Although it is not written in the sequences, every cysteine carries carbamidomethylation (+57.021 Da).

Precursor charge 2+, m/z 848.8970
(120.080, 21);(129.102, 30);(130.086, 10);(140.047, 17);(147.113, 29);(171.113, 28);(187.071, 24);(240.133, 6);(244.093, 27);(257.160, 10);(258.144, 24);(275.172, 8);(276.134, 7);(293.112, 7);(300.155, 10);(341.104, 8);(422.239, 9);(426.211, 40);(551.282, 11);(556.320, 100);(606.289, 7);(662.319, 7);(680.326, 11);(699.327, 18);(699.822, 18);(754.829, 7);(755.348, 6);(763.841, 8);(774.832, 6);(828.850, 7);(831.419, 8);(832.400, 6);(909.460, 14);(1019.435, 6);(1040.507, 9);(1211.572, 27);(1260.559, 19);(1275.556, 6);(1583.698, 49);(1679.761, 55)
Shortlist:
1. LGEGEGNMTKEEFQK (0.99)
PTMs: none
Chemical formula: C71H113N19O27S
Error: +1.2 ppm
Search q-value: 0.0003
Source protein: Sorting nexin (NEMVEDRAFT_v1g161158, A7RP73)
Residues: 98-112
Precursor neutral mass: 1695.779 Da
Residues whose order the peaks leave open: G4-E5, G6-N7, T9-K10
Assignments:
1583.698,y14
129.102,y1-18
147.113,y1
171.113,b2
1211.572,y10
244.093,GEG internal
187.071,GE internal
258.144,y2-17
120.080,immonium F
699.822,y12^2+ 13C
699.327,y12^2+
909.460,y7
680.326,y5
551.282,y4
300.155,b3
130.086,y1-17
257.160,y2-18
422.239,y3
1040.507,y8
763.841,y13^2+
275.172,y2
276.134,FQ internal
606.289,y10^2+
662.319,y5-18
1275.556,b12

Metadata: The sample is from Nematostella vectensis. The enzyme used for digestion was trypsin. Measured on Q Exactive. Where isotope peaks gave a fragment's charge, it was converted to its singly charged m/z.